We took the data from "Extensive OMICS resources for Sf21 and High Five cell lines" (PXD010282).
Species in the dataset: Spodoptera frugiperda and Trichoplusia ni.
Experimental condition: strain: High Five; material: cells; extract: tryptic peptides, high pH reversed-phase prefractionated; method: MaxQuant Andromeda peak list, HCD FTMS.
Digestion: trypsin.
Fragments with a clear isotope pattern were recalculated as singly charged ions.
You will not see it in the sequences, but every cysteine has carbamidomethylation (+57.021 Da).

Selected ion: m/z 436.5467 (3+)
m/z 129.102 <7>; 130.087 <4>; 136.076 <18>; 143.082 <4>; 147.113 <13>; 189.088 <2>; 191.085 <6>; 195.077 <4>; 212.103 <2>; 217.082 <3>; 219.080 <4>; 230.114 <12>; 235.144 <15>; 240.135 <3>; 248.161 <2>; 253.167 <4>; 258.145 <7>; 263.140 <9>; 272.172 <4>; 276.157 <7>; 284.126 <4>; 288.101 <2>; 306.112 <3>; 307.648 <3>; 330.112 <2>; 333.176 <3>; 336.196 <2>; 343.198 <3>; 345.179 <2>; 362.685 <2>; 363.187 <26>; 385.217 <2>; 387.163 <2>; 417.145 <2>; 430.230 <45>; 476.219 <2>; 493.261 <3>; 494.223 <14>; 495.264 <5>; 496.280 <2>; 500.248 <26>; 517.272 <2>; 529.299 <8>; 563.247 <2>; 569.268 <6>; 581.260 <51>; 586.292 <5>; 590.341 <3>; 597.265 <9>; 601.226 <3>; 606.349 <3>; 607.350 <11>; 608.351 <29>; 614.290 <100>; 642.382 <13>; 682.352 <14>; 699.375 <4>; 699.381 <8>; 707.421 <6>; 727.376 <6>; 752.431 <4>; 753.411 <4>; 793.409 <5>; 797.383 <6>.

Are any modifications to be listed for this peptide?
Negative.

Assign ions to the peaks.
147.113 = y(1), 276.157 = y(2), 363.187 = y(3), 494.223 = y(4), 581.260 = y(5), 385.217 = b(3), 500.248 = b(4), 614.290 = b(5), 307.648 = b(5) 2+, 727.376 = b(6), 129.102 = y(1)-H2O, 130.087 = y(1)-NH3, 258.145 = y(2)-H2O, 345.179 = y(3)-H2O, 476.219 = y(4)-H2O, 563.247 = y(5)-H2O, 253.167 = b(2)-NH3, 597.265 = b(5)-NH3, 797.383 = b(7)-NH3, 586.292 = a(5), 699.381 = a(6), 189.088 = int. SE-CO, 191.085 = int. SM-CO, 217.082 = int. SE, 219.080 = int. SM, 288.101 = int. SMS-H2O, 306.112 = int. SMS, 387.163 = int. RDD

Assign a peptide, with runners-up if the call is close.
1. LRDDNISMSEK (confidence 99%)

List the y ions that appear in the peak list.
y1, y2, y3, y4 and y5.

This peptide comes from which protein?
Gamma-taxilin (LOC118278092, A0A9R0ERB6, Spodoptera frugiperda), residues 175 to 185 (other genes whose proteins hold it: 2).

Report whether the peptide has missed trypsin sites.
1 in total, after R2.

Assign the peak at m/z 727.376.
Ion b(6) is the peak at m/z 727.376: the first 6 residues (LRDDNI), charge 1+.